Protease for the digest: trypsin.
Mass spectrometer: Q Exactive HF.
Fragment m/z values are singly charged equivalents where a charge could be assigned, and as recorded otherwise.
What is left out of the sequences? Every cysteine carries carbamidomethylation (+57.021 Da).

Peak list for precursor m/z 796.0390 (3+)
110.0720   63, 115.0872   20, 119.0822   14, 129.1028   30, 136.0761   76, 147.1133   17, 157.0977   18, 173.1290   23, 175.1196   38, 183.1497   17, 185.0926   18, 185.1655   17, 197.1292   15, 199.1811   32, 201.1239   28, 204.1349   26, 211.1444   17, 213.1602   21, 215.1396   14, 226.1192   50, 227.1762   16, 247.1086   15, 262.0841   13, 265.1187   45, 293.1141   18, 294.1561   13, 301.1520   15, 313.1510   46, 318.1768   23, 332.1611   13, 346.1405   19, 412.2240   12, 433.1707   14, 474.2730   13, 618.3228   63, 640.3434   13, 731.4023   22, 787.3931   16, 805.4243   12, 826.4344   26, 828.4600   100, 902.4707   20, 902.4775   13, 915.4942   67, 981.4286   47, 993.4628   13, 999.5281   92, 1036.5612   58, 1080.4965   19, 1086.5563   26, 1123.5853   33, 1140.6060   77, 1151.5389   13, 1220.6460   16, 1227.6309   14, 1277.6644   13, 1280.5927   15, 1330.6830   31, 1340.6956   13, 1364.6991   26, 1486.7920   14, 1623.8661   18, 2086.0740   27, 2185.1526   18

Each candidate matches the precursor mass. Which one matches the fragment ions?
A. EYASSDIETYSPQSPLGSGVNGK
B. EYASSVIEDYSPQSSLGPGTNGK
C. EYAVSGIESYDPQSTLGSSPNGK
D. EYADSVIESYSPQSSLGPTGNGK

Choose A, EYASSDIETYSPQSPLGSGVNGK. Counting the matched b and y ions gives 11 for A, 4 for B, 4 for C and 4 for D.

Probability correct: 99%
Ions assigned: 129.1028 y1-18, 136.0761 immonium Y, 147.1133 y1, 204.1349 y2, 265.1187 a2, 293.1141 b2, 301.1520 y3-17, 313.1510 internal SPQ, 318.1768 y3, 346.1405 b3-18, 433.1707 b4-18, 474.2730 y5, 618.3228 y7, 731.4023 y8, 828.4600 y9, 915.4942 y10, 1123.5853 y12-17, 1140.6060 y12, 1227.6309 y13